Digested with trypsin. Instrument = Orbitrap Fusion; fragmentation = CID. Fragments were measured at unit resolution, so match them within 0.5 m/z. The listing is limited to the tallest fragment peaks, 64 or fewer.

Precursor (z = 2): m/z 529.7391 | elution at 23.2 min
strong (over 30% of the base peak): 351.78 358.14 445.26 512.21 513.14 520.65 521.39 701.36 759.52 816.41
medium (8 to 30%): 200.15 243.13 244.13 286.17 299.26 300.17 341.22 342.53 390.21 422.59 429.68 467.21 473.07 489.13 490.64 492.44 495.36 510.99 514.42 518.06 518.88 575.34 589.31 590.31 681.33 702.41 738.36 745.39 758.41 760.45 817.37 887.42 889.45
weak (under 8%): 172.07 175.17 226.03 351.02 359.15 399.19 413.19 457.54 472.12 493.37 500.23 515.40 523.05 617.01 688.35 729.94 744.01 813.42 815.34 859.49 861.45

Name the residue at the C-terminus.
K (lysine).

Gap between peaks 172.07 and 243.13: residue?
Observed 71.06, residue mass 71.04, matched to alanine (A).

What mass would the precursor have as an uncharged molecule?
It is 1057.464 Da, since (m/z − 1.00728) × 2 gives that value.

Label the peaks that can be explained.
ion	m/z
y4	489.13
y6	701.36
y7	816.41
y8	887.42
b2	172.07
b3	243.13
b8	815.34
b3-17	226.03
y3-17 or b4-17	341.22
b4 or y3	358.14
parent-18^2	520.65
y6 isotope	702.41
y7 isotope	817.37

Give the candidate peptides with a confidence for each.
1) NGADPDMNPK [almost certain]

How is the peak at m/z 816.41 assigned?
The ion observed at m/z 816.41 is y7. It represents the last 7 residues (DPDMNPK), charge 1+.

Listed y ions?
y4, y6, y7 and y8.